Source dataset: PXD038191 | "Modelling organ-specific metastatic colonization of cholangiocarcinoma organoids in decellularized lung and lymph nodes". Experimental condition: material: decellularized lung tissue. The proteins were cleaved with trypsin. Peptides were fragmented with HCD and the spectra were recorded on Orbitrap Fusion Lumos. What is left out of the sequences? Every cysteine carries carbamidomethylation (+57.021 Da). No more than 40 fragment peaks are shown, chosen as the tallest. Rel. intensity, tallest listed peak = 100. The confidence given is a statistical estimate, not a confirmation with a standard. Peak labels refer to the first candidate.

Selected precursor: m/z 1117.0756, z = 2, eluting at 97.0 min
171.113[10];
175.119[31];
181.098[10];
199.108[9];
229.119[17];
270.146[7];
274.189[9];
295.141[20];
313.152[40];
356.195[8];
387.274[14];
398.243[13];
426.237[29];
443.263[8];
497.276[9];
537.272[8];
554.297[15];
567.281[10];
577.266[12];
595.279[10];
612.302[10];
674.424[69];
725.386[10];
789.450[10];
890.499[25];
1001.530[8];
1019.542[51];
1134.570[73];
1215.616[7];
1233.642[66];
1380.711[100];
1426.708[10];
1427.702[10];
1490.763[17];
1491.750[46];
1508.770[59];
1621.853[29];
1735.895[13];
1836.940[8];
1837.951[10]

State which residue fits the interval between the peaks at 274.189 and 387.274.
A residue mass of 113.084, that of leucine or isoleucine (L/I), matches the observed gap of 113.085.

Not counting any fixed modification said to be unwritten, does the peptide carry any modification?
Yes, list deamidation on N11.

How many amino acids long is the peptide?
Peptide length = 20 residues.

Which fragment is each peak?
1380.711 [y12], 1134.570 [y10], 674.424 [y6], 1233.642 [y11], 1508.770 [y13], 1019.542 [y9], 1491.750 [y13-NH3], 313.152 [int. PTN], 175.119 [y1], 426.237 [int. PTNL], 1621.853 [y14], 890.499 [y8], 295.141 [int. PTN-H2O], 229.119 [b2], 1490.763 [y13-H2O], 554.297 [int. PTNLQ], 387.274 [y3], 1735.895 [y15], 595.279 [b6-NH3], 789.450 [y7], 612.302 [b6], 171.113 [int. PT-CO], 1837.951 [y16 M+1], 725.386 [b7], 181.098 [int. PT-H2O], 199.108 [int. PT], 274.189 [y2], 1001.530 [y9-H2O], 356.195 [int. NLQ], 1836.940 [y16], 270.146 [int. APT]

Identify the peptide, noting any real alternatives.
#1 LDAPTNLQFVN[+0.9840]ETDSTVLVR - high

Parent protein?
Fibronectin (FN1, P02751), residues 997 to 1016.

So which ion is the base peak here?
It is y12 at m/z 1380.711: the last 12 residues (FVNETDSTVLVR), charge 1+.

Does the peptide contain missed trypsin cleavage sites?
Count: 0.